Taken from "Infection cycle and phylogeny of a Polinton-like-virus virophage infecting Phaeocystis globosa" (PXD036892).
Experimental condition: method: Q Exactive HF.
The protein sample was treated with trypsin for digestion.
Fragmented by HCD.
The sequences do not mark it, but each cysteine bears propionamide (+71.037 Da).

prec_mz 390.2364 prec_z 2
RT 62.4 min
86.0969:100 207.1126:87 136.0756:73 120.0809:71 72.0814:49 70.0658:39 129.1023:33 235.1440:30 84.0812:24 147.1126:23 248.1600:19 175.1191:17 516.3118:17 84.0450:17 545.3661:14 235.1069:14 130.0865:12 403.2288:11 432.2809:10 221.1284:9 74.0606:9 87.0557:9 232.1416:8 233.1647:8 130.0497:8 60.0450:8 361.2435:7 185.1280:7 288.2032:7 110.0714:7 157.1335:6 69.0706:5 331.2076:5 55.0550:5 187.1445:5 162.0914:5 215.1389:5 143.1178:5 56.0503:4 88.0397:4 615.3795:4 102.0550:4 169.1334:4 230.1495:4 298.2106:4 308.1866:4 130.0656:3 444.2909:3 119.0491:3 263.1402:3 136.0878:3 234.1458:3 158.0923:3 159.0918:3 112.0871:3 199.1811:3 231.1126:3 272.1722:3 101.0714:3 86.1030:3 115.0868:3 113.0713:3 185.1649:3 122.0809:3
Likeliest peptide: SFLALTK
Confidence: confident, 98%
Not ruled out: none close
Chemical formula: C37H62N8O10; Precursor error: -0.8 ppm; Bonds covered: 5 of 6; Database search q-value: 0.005; Neutral mass: 778.458 Da; Residues whose order the peaks leave open: S1-F2
Ions assigned: a1 (60.0450), imm T (74.0606), imm K-NH3 (84.0812), imm L/I (86.0969), imm F (120.0809), y1-H2O (129.1023), y1-NH3 (130.0865), y1 (147.1126), int(LA-CO) (157.1335), int(LA) (185.1280), int(LT-CO) (187.1445), a2 (207.1126), int(LT) (215.1389), y2-H2O (230.1495), b2 (235.1069), y2 (248.1600), int(LAL) (298.2106), y3 (361.2435), y4 (432.2809), y5 (545.3661)